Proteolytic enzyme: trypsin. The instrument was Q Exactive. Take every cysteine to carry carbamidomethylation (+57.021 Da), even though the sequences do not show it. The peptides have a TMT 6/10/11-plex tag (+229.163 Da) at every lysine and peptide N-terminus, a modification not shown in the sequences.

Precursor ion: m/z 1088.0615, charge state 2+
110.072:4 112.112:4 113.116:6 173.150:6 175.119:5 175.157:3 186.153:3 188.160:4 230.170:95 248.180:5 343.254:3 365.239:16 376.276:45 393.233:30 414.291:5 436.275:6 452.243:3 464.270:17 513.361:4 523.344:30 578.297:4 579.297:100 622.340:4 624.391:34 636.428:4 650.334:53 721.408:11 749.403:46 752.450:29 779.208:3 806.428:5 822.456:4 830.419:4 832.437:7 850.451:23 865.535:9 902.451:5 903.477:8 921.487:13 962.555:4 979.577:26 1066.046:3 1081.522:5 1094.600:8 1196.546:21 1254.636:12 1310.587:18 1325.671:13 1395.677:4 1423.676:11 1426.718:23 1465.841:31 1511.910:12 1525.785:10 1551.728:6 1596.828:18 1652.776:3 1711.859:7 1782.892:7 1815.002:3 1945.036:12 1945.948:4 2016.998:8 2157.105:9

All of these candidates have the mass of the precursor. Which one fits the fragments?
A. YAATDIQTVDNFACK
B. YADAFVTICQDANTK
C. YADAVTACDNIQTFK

C
Matching b and y ions: 5 for A, 9 for B and 27 for C.

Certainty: high
Fragment ions: 230.170 cleaved tag, 365.239 a1, 376.276 y1, 393.233 b1, 436.275 a2, 464.270 b2, 523.344 y2, 579.297 b3, 622.340 a4, 624.391 y3, 650.334 b4, 721.408 a5, 749.403 b5, 752.450 y4, 822.456 a6, 832.437 b6-H2O, 850.451 b6, 865.535 y5, 903.477 b7-H2O, 921.487 b7, 962.555 y6-NH3, 979.577 y6, 1081.522 b8, 1094.600 y7, 1196.546 b9, 1254.636 y8, 1310.587 b10, 1325.671 y9, 1395.677 a11, 1423.676 b11, 1426.718 y10, 1525.785 y11, 1551.728 b12, 1596.828 y12, 1652.776 b13, 1711.859 y13, 1782.892 y14